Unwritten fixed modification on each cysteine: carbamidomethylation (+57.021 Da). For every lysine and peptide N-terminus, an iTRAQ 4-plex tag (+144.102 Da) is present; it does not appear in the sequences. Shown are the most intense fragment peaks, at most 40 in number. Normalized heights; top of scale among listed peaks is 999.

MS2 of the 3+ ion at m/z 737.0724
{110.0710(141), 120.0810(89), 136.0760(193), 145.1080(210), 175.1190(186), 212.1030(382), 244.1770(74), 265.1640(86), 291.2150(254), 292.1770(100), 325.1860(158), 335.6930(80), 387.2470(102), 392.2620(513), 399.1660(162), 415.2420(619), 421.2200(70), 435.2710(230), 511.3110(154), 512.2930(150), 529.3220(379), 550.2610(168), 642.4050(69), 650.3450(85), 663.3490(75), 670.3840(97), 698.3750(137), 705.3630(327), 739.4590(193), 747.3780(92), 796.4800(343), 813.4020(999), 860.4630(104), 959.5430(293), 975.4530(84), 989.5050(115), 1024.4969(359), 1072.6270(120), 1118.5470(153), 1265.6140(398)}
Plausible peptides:
1. VGNPWDPNILYGPLHTK | firm
Calculated monoisotopic mass: 2208.1935 Da
Mass error: +0.8 ppm
Share of listed intensity explained: 72%
From protein: Alpha-aminoadipic semialdehyde dehydrogenase (Aldh7a1, Q9DBF1)
Taxon: Mus musculus
Residues the ladder does not order: G2-N3, P7-N8
Assigned peaks: b6 at 813.40, b3 at 415.24, y2 at 392.26, internal NP at 212.10, y3 at 529.32, b8 at 1024.50, y6 at 796.48, y7 at 959.54, y1 at 291.22, intact tag at 145.11, y5 at 739.46, immonium Y at 136.08, internal PWD at 399.17, internal PNI at 325.19, y3-H2O at 511.31, b4 at 512.29, immonium H at 110.07, b5 at 698.38, y8 at 1072.63, a3 at 387.25, a5 at 670.38, y3++ at 265.16, b1 at 244.18, y4 at 642.41

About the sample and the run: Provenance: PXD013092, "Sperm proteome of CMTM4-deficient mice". Taxon: Mus musculus. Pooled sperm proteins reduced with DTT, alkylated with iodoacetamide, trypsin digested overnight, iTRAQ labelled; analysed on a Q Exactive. Digestion enzyme: trypsin. Spectrometer: Q Exactive.